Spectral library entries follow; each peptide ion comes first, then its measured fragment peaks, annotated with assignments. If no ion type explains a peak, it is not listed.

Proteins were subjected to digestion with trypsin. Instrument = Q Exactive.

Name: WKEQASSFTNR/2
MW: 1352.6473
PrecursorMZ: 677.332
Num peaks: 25
159.091 44 Imm-W
175.119 9 y(1)
298.155 13 b(2)-NH3
315.182 5 b(2)
390.209 5 y(3)
426.211 4 b(3)-H2O
427.196 3 b(3)-NH3
444.223 20 b(3)
457.238 1 internal-KEQA
537.280 5 y(4)
555.256 2 b(4)-NH3
572.282 2 b(4)
575.781 2 y(10)-NH3^2
584.290 13 y(10)^2
624.309 9 y(5)
626.295 3 b(5)-NH3
643.322 2 b(5)
711.342 13 y(6)
782.379 17 y(7)
892.422 2 y(8)-H2O
893.413 6 y(8)-NH3
910.436 42 y(8)
1021.467 9 y(9)-H2O
1039.477 100 y(9)
1167.571 5 y(10)
Match probability: 0.99

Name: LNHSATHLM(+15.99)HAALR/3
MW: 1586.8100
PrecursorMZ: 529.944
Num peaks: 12
110.071 100 Imm-H
175.119 39 y(1)
211.108 7 b(2)-NH3
228.135 7 b(2)
359.239 11 y(3)
365.195 8 b(3)
430.277 26 y(4)
533.284 7 y(9)^2
567.335 30 y(5)
568.802 17 y(10)^2
612.321 20 y(11)^2
947.485 8 y(8)-NH3
Match probability: 0.99

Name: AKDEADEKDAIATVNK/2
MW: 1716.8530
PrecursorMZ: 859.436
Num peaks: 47
129.102 100 y(1)-H2O
130.086 8 y(1)-NH3
147.112 17 y(1)
173.091 3 internal-AT
173.128 4 internal-TV-CO
183.113 4 b(2)-NH3
200.139 25 b(2)
201.123 3 internal-TV
243.145 5 y(2)-H2O
244.129 10 y(2)-NH3
245.077 4 internal-DE
261.156 30 y(2)
315.166 4 b(3)
360.224 20 y(3)
386.202 3 internal-ATVN
426.196 6 b(4)-H2O
431.141 4 internal-DEAD
444.205 14 b(4)
461.271 29 y(4)
515.239 9 b(5)
532.308 37 y(5)
612.260 3 b(6)-H2O
630.272 23 b(6)
645.393 5 y(6)
716.433 6 y(7)
759.315 5 b(7)
759.869 6 y(14)^2
823.915 3 y(15)^2
831.459 12 y(8)
850.428 11 precursor-H2O^2
850.928 13 precursor-NH3^2
887.406 9 b(8)
959.554 14 y(9)
984.422 5 b(9)-H2O
1002.433 9 b(9)
1073.471 10 b(10)
1088.592 18 y(10)
1168.558 3 b(11)-H2O
1186.558 24 b(11)
1203.618 17 y(11)
1257.596 18 b(12)
1274.658 12 y(12)
1358.645 9 b(13)
1403.702 5 y(13)
1439.696 5 b(14)-H2O
1457.707 14 b(14)
1518.731 8 y(14)
Match probability: 0.99